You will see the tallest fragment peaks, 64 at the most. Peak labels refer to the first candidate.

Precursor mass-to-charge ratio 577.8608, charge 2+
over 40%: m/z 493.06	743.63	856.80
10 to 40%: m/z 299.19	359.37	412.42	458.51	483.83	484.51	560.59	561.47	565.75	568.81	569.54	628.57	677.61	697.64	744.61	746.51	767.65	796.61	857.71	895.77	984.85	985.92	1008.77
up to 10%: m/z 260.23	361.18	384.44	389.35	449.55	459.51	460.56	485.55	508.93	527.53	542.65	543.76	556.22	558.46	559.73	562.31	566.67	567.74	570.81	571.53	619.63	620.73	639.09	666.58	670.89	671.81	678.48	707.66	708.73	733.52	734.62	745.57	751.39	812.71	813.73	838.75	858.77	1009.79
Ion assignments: y2 at 260.23, b3 at 299.19, y3 at 359.37, a4 at 384.44, b4 at 412.42, y4 at 458.51, y4 isotope at 459.51, y9++ at 493.06, b5 at 527.53, y10++ at 542.65, prec-H2O++ at 568.81, y5 at 571.53, y6 at 628.57, b7 at 697.64, y7 at 743.63, y7 isotope at 744.61, b8 at 796.61, y8-H2O at 838.75, y8 at 856.80, y8 isotope at 857.71, b9 at 895.77, y9 at 984.85, b10 at 1008.77, b10 isotope at 1009.79
Candidate peptides:
1. AVQIDGLVVLK (0.99)
Elemental formula: C53H95N13O15
Error: -0.0 ppm
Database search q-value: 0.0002
Residues whose order the peaks leave open: none

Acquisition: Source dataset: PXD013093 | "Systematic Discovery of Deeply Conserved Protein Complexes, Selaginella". Sample origin: Selaginella moellendorffii. Recorded for this sample: run type: fraction series; material: green tissue; extract: native protein extract, size exclusion chromatography; fraction: SEC fraction 12. Protein digestion was performed with trypsin. Spectra from Orbitrap Fusion Lumos. Fragment m/z values are accurate only to about 0.5.